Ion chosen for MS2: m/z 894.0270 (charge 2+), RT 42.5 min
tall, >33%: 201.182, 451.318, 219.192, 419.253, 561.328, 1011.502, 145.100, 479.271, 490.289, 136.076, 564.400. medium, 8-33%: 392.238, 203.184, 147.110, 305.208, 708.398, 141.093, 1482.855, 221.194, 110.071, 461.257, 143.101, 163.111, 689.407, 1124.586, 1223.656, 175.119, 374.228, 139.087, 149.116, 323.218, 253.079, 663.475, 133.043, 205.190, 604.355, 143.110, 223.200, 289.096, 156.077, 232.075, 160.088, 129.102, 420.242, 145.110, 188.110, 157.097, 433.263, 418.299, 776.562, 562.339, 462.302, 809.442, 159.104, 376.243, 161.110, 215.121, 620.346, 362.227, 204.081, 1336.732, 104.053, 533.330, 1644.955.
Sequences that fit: {"[iTRAQ8plex]-NAAFTSDIVLK[iTRAQ8plex]": "confident"}
PTMs: an iTRAQ 8-plex tag on the N-terminus and an iTRAQ 8-plex tag on K11
Monoisotopic mass: 1786.0450 Da
Explained intensity: 30%
Backbone bonds with an ion: 9 of 10
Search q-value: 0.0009
Order taken from the database: S6-D7
Peak assignments: 419.25 = b1 | 451.32 = y1 | 462.30 = a2 | 490.29 = b2 | 533.33 = a3 | 561.33 = b3 | 564.40 = y2 | 663.48 = y3 | 708.40 = b4 | 776.56 = y4 | 809.44 = b5 | 1011.50 = b7 | 1124.59 = b8 | 1223.66 = b9 | 1336.73 = b10

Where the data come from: Sample origin: Penaeus vannamei. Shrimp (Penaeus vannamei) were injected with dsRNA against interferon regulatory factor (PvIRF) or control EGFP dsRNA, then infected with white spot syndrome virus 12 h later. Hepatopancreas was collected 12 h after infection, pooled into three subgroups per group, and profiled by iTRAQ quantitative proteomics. Hepatopancreas protein extraction, iTRAQ labelling of pooled subgroups (3 per group), LC-MS/MS on a Q Exactive HF. Sample details: material: hepatopancreas; treatment: white spot syndrome virus infection; time: 12 h post infection. The protease used was trypsin. The peptides were measured on Q Exactive HF.